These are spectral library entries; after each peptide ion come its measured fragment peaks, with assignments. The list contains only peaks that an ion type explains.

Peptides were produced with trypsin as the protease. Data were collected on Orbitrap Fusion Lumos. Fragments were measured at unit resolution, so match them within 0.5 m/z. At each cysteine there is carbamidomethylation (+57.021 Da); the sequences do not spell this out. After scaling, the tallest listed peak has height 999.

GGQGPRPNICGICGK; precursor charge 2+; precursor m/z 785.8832
115.17	29	b(2)
129.12	233	y(1)-H2O
147.08	202	y(1)
186.14	94	y(2)-H2O
204.16	461	y(2)
243.07	62	b(3)
346.15	86	y(3)-H2O
347.18	114	y(3)-NH3
364.15	999	y(3)
365.01	21	y(3) M+1
477.21	59	y(4)
525.20	36	a(6)
534.27	222	y(5)
547.72	111	b(11) 2+
553.32	116	b(6)
636.35	33	y(11) 2+
664.94	50	y(12) 2+
694.30	90	y(6)
757.53	30	y(14) 2+
764.36	115	b(8)
776.82	32	precursor-H2O 2+
849.44	232	a(9)
860.36	23	b(9)-NH3
877.40	171	b(9)
Est. probability: 0.99

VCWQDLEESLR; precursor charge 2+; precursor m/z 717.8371
158.12	50	y(1)-NH3
159.06	537	imm. W
175.12	218	y(1)
232.01	206	a(2)
260.15	758	b(2)
288.18	74	y(2)
357.24	52	y(3)-H2O
375.20	165	y(3)
446.11	62	b(3)
486.25	111	y(4)-H2O or y(8)-H2O 2+
504.25	288	y(4)
615.34	70	y(5)-H2O
633.26	366	y(5)
746.34	612	y(6)
843.38	37	y(7)-H2O
861.37	999	y(7)
862.20	28	y(7) M+1
971.47	41	y(8)-H2O
972.48	121	y(8)-NH3
989.43	231	y(8)
1175.54	147	y(9)
Est. probability: 0.99

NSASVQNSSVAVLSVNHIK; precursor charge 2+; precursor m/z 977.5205
110.03	122	imm. H
129.01	35	y(1)-H2O
129.98	77	y(1)-NH3
147.16	47	y(1)
174.19	122	a(2)
184.06	117	b(2)-H2O
202.16	999	b(2)
243.13	106	y(2)-NH3
245.05	108	a(3)
255.14	221	b(3)-H2O
256.11	284	b(3)-NH3
273.13	408	b(3)
342.18	951	b(4)-H2O
360.11	350	b(4)
397.17	424	y(3)
459.09	179	b(5)
494.23	175	y(4)-NH3
511.25	785	y(4)
512.23	177	y(4) M+1
570.17	210	b(6)-NH3
587.18	172	b(6)
680.27	197	y(6)-NH3
697.39	321	y(6)
810.43	487	y(7)
811.60	302	y(7) M+1
909.54	211	y(8)
Est. probability: 0.99